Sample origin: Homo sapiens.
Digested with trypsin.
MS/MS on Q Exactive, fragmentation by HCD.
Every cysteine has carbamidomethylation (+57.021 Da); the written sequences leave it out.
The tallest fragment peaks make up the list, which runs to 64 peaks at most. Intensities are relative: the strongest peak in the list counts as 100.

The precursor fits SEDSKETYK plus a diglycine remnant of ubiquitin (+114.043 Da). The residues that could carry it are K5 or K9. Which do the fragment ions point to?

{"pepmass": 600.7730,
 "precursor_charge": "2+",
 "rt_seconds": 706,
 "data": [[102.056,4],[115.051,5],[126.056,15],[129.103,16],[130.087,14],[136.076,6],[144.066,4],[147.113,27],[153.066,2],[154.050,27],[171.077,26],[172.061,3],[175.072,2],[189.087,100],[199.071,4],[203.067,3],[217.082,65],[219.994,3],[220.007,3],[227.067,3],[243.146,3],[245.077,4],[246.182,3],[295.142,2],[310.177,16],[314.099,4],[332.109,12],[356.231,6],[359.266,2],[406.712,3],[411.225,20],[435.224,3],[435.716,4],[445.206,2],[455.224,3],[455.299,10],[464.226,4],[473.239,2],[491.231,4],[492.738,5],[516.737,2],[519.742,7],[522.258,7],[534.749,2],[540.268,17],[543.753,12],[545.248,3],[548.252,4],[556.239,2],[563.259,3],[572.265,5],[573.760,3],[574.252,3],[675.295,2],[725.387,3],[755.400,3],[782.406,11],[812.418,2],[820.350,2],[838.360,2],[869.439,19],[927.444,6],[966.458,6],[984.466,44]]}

Fits K5, not K9: y1 at 147.113, y3 at 411.225 and y4 at 540.268. The peptide is SEDSK[+114.0429]ETYK; the site is K5.

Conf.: 99%
What each peak is:
  102.056 imm. E
  129.103 y1-H2O
  130.087 y1-NH3
  136.076 imm. Y
  147.113 y1
  175.072 internal DS-CO
  189.087 a2
  199.071 b2-H2O
  203.067 internal DS
  217.082 b2
  227.067 internal ED-H2O
  245.077 internal ED
  310.177 y2
  314.099 b3-H2O
  332.109 b3
  411.225 y3
  435.224 y6 2+
  445.206 internal DSK[+114.0429]
  455.224 internal K[+114.0429]ET-H2O
  473.239 internal K[+114.0429]ET
  492.738 y7 2+
  522.258 y4-H2O
  540.268 y4
  548.252 y8-H2O 2+
  574.252 internal EDSK[+114.0429]
  782.406 y5
  869.439 y6
  966.458 y7-H2O
  984.466 y7